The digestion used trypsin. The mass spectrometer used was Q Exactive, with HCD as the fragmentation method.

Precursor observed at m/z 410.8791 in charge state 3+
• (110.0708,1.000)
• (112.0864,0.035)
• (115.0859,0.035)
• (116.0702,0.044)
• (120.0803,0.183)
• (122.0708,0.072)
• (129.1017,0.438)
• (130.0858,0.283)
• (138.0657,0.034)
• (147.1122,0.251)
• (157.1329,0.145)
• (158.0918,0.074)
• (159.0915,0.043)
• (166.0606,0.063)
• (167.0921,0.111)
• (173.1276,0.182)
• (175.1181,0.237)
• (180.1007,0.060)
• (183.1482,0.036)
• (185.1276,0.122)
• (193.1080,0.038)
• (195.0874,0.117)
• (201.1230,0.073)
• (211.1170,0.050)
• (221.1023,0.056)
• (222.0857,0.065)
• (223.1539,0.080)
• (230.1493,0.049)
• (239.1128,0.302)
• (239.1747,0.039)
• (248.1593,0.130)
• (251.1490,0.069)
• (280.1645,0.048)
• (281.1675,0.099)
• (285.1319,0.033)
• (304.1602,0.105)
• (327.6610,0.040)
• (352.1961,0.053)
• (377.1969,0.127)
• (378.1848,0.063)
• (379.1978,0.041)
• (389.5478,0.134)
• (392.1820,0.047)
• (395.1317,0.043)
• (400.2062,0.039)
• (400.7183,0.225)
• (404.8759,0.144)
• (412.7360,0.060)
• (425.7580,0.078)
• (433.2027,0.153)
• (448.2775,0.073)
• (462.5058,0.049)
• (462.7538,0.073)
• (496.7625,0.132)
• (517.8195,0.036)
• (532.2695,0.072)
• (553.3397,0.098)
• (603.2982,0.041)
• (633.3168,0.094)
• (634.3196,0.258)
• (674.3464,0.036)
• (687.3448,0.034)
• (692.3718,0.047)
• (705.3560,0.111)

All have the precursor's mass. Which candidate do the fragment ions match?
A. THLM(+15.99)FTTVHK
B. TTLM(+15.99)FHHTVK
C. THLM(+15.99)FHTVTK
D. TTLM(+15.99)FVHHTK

The answer is C, THLM(+15.99)FHTVTK. Compare the matched b and y ions: 4 for A, 1 for B, 7 for C and 2 for D.

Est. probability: 0.99
Assignments: imm. H (110.0708), y2-NH3++ (116.0702), imm. F (120.0803), y1-H2O+ (129.1017), y1-NH3+ (130.0858), y1+ (147.1122), a2+ (211.1170), b2-H2O+ (221.1023), y2-H2O+ (230.1493), b2+ (239.1128), y2+ (248.1593), b3+ (352.1961), y9+++ (377.1969), precursor-CH4SO+++ (389.5478), b6++ (392.1820), precursor-H2O+++ (404.8759), y4+ (448.2775), y8++ (496.7625)